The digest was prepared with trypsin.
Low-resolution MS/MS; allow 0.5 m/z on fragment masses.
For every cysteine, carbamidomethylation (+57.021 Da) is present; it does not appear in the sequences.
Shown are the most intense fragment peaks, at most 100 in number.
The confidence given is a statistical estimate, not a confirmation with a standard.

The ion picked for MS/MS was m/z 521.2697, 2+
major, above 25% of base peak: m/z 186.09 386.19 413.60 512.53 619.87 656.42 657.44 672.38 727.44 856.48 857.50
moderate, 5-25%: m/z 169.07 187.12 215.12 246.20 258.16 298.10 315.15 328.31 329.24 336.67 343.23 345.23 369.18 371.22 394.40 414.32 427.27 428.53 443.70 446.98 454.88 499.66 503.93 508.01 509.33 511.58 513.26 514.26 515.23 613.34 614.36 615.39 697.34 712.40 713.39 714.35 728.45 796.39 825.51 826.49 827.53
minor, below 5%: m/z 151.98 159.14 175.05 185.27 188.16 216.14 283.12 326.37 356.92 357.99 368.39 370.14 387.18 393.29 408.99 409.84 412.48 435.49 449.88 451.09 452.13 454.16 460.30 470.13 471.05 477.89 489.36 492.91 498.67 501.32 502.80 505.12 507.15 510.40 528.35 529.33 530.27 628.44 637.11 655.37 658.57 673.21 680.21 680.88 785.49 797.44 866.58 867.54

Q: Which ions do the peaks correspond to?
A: {"y1 +R": 175.05, "y2 +A": 246.20, "y3 +V": 345.23, "y6 +PDV": 656.42, "y7 +A": 727.44, "y8 +E": 856.48, "b2 +GQ": 186.09, "b3 +E": 315.15, "b4 +A": 386.19, "b7 +PDV": 697.34, "b8 +V": 796.39, "y4-NH3": 427.27, "b2-NH3": 169.07, "b3-NH3": 298.10, "b4-NH3": 369.18, "precursor-H2O^2+": 512.53, "b4-NH3 M+1": 370.14, "b4 M+1": 387.18, "y6 M+1": 657.44, "y7 M+1": 728.45, "b8 M+1": 797.44, "y8 M+1": 857.50}

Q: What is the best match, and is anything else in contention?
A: GQEAPDVVAR
Estimated probability: 99%